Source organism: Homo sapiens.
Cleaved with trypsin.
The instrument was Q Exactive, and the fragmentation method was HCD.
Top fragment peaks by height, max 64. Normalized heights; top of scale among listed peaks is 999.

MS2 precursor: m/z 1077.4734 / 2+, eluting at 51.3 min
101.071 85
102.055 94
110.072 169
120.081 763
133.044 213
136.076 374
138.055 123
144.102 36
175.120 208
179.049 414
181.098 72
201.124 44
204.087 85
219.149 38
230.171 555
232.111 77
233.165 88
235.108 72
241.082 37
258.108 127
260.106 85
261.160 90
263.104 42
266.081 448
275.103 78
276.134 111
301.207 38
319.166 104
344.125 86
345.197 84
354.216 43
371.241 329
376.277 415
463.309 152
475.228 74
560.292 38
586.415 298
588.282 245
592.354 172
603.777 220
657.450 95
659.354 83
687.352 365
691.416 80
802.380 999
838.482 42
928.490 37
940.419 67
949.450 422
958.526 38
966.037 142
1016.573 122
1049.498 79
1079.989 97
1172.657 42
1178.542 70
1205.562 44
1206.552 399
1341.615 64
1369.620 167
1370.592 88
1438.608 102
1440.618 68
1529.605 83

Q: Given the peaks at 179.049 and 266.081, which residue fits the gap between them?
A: A gap of 87.032 fits serine (S), residue mass 87.032.

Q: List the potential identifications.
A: [+229.1629]-DNEVDFQEYC[+57.0215]VFLSC[+57.0215] (very high)

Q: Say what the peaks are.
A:
ion	m/z
Imm-Q	101.071
Imm-E	102.055
Imm-F	120.081
Imm-C(cam)	133.044
Imm-Y	136.076
y1	179.049
internal LS	201.124
tag ion	230.171
internal C[+57.0215]V-CO	232.111
internal FL-CO	233.165
internal DF-CO	235.108
internal QE	258.108
internal C[+57.0215]V	260.106
internal FL	261.160
internal DF	263.104
y2	266.081
internal FQ	276.134
b1	345.197
a3	560.292
b3	588.282
a4	659.354
b4	687.352
b5	802.380
b6	949.450
b8	1206.552
a9	1341.615
b9	1369.620

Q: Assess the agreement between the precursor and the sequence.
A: The theoretical value, m/z 1077.4715, yields a relative error of +1.8 ppm.

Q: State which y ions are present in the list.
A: y1 and y2.

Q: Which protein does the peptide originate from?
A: Protein S100-A4 (S100A4, P26447), residues 67 to 81.